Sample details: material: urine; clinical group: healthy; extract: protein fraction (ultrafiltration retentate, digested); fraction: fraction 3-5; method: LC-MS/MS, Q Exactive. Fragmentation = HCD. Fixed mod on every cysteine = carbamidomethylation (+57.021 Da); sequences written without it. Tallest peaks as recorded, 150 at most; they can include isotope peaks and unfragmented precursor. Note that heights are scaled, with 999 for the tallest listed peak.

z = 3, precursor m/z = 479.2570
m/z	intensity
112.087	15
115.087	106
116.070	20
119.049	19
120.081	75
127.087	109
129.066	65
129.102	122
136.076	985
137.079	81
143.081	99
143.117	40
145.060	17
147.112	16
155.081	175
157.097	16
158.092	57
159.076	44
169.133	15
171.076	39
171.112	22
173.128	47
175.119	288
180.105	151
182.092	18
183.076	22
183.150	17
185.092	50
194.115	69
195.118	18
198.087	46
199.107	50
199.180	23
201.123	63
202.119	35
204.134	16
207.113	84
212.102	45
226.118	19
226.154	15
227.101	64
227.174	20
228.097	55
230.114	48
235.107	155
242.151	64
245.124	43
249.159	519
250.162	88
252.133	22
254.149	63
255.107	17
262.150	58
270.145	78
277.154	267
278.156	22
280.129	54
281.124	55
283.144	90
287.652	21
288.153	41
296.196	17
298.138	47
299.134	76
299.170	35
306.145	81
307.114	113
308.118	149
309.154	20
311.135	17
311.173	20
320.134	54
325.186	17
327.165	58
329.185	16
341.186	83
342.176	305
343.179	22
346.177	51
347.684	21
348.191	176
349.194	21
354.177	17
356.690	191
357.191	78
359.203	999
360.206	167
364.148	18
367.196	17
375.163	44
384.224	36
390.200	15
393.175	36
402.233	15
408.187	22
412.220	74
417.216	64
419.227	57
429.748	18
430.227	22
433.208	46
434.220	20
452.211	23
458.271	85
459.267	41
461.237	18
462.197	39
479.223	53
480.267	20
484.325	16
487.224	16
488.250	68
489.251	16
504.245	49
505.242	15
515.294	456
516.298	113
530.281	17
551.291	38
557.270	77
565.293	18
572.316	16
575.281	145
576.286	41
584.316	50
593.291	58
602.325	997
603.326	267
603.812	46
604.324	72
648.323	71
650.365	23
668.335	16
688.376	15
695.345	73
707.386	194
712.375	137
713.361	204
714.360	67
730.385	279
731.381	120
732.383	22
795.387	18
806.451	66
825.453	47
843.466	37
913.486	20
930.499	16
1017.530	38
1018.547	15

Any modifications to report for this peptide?
Nope.

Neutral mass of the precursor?
The m/z less the proton mass (1.00728), all multiplied by 3, is 1434.749 Da.

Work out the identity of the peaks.
imm R-NH3 = 112.087 | int. AA-CO = 115.087 | int. GV-CO = 129.102 | imm Y = 136.076 | imm Y isotope = 137.079 | int. AA = 143.081 | int. SG = 145.060 | int. GV = 157.097 | y1-NH3 = 158.092 | int. AS = 159.076 | int. SL-CO = 173.128 | y1 = 175.119 | y3++ = 180.105 | int. PS = 185.092 | int. SL = 201.123 | int. YA-CO = 207.113 | int. AAS-H2O = 212.102 | int. AAS = 230.114 | int. YA = 235.107 | int. LQ = 242.151 | y2-NH3 = 245.124 | a2 = 249.159 | a2 isotope = 250.162 | int. GVP = 254.149 | y2 = 262.150 | int. SSL-H2O = 270.145 | b2 = 277.154 | b2 isotope = 278.156 | int. SSL = 288.153 | int. YAA = 306.145 | y3-NH3 = 342.176 | y3-NH3 isotope = 343.179 | b3 = 348.191 | b3 isotope = 349.194 | y7-H2O++ = 356.690 | y7-H2O++ isotope = 357.191 | y3 = 359.203 | y3 isotope = 360.206 | int. YAAS = 393.175 | b4 = 419.227 | y4 = 458.271 | b5-H2O = 488.250 | b5-H2O isotope = 489.251 | y5 = 515.294 | y5 isotope = 516.298 | a6 = 565.293 | b6-H2O = 575.281 | b6-H2O isotope = 576.286 | y6-H2O = 584.316 | b6 = 593.291 | y6 = 602.325 | y6 isotope = 603.326 | y7-H2O = 712.375 | y7-NH3 = 713.361 | y7-NH3 isotope = 714.360 | y7 = 730.385 | y8-H2O = 825.453 | y8 = 843.466 | y9 = 930.499 | y10 = 1017.530

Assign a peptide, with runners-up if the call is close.
IYAASSLQSGVPSR (confidence 99%)

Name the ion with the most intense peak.
Identity of m/z 359.203: y3 - the last 3 residues (PSR), charge 1+.

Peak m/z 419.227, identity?
That's b4 at m/z 419.227, in other words the first 4 residues (IYAA), charge 1+.

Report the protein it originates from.
Immunoglobulin kappa variable 1D-12 (IGKV1D-12, P01611), residues 70 to 83; it is shared, with other genes numbering 7.